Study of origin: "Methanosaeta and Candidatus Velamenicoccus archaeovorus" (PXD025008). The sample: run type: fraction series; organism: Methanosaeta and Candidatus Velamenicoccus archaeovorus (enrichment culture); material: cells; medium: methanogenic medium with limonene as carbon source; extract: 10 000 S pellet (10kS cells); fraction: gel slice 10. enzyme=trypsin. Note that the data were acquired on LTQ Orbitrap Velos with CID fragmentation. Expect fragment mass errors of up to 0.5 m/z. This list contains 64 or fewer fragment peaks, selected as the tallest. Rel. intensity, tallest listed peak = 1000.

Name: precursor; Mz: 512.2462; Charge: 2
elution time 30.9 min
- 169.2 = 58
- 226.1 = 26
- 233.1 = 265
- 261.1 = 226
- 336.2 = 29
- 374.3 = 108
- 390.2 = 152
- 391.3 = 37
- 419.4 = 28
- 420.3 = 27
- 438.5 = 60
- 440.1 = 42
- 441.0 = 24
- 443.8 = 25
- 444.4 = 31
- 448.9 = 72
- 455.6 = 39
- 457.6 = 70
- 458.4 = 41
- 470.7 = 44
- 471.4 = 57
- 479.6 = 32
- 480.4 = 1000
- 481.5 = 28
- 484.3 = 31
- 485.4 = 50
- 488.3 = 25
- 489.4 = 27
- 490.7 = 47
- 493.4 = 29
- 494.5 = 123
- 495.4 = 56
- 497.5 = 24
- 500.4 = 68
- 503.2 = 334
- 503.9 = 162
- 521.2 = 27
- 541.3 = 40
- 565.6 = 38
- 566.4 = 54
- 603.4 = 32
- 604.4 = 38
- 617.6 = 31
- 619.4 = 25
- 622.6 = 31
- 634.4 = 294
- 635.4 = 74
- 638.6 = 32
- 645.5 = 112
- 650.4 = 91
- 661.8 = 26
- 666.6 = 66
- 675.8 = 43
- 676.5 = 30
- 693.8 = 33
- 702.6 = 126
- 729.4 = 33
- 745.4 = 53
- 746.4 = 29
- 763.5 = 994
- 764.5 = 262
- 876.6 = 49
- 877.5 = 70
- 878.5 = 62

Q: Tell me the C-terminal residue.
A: Lysine, symbol K.

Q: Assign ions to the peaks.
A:
233.1: a2
261.1: y2 or b2
374.3: y3
390.2: b3
391.3: b3 M+1
485.4: y4-H2O
503.2: p-H2O++
521.2: b4
634.4: y5
635.4: y5 M+1
650.4: b5
763.5: y6
764.5: y6 M+1
876.6: y7
877.5: b7

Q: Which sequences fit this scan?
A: M(+15.99)IEMELNK
Confidence: 0.99
Alternative assignments: none in contention

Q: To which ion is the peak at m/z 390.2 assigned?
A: Ion: b3. m/z: 390.2. Corresponds to the first 3 residues (MIE), charge 1+.

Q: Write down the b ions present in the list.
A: b3, b4, b5 and b7.